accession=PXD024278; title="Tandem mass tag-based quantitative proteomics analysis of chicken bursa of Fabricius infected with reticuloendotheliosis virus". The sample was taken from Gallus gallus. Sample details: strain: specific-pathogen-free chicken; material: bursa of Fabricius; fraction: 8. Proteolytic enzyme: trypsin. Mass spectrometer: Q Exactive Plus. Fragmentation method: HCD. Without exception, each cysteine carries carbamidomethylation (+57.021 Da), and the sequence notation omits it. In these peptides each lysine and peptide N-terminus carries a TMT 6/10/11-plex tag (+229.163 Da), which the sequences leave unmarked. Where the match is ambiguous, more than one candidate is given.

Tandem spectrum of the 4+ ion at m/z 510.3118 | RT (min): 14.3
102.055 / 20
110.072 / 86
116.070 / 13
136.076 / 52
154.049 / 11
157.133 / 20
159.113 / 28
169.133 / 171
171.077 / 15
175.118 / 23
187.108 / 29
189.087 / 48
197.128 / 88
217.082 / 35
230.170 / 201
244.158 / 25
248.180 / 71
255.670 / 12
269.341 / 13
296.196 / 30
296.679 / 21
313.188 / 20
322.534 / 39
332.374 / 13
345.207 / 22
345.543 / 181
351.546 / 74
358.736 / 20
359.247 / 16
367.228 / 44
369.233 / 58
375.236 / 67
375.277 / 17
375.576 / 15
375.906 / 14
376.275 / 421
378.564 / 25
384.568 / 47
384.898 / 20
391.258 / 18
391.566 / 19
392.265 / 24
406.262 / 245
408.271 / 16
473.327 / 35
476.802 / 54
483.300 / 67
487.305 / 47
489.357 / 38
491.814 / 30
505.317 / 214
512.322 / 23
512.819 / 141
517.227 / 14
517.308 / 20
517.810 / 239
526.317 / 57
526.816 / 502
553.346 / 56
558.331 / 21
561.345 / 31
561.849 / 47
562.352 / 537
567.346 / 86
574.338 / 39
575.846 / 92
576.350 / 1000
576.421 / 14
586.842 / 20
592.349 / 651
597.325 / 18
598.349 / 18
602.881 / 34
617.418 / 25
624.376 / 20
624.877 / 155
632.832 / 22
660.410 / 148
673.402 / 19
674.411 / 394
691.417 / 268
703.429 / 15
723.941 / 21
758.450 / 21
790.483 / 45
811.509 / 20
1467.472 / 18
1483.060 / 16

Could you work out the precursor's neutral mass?
2037.218 Da, obtained as 4 × (m/z − 1.00728).

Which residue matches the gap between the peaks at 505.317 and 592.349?
The two peaks differ by 87.032; this matches serine (S), residue mass 87.032.

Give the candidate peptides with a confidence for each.
HSKPGSVPVVSEK (firm)

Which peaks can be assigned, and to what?
b7++	576.350
y3	592.349
b6++	526.816
y1	376.275
b9++	674.411
y4	691.417
b3++	406.262
b6-H2O++	517.810
y2	505.317
whole tag	230.170
internal VP-CO	169.133
b8++	624.877
internal VP	197.128
immonium H	110.072
b7-H2O++	567.346
b6+++	351.546
b5++	483.300
internal SE-CO	189.087
y2-H2O	487.305
b7+++	384.568
y5	790.483
b1	367.228
b5+++	322.534
y3-H2O	574.338
internal SE	217.082
internal VPV	296.196
internal SV	187.108
internal SV-CO	159.113
y2-H2O++	244.158
b10++	723.941
y3++	296.679
b11-H2O++	758.450
immonium E	102.055
y4-H2O	673.402
y1-NH3	359.247

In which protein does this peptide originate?
DDB1- and CUL4-associated factor 13 (DCAF13, Q5ZLK1), residues 424 to 436.